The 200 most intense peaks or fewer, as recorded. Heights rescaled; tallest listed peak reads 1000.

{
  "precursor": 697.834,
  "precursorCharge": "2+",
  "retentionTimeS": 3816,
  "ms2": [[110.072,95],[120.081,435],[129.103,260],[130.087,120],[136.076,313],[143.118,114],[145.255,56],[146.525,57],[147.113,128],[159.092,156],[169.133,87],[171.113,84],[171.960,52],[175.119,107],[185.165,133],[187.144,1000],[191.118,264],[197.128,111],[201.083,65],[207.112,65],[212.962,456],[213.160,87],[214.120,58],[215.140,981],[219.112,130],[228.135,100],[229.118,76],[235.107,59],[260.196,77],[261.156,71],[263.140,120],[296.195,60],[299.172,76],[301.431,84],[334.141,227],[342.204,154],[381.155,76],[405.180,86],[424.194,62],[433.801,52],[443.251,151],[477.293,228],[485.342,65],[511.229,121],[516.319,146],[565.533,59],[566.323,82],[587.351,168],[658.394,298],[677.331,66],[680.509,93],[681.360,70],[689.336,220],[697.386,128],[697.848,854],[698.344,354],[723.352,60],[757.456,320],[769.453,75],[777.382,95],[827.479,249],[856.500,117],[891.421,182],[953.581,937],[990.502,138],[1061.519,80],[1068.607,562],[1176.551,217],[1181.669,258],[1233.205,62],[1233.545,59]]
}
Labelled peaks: y1 147.11 | y2 260.20 | y6 777.38 | y7 891.42 | y8 990.50 | y9 1061.52 | y10 1176.55 | b2 219.11 | b3 334.14 | b4 405.18 | y1-H2O 129.10 | y1-NH3 130.09 | a2 191.12 | imm F 120.08 | imm W 159.09
Candidates:
* AFDAVNDESWLK | 0.99
Modifications: none | Chemical formula: C63H91N15O21 | Calculated mass: 1393.6514 Da | Intensity explained: 19% | Bond coverage: 7 of 11 | Source protein: Malate dehydrogenase (mdh1aa, A0A8M1P861) | Protein's organism: Danio rerio | Precursor neutral mass: 1393.653 Da | Peptide ends: one end was not made by the enzyme | Order not fixed by the main ion series: A1-F2, D7-W10

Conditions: The sample analysed here came from Danio rerio. Peptides were generated by digestion with trypsin. Mass spectrometer Q Exactive HF, fragmentation HCD.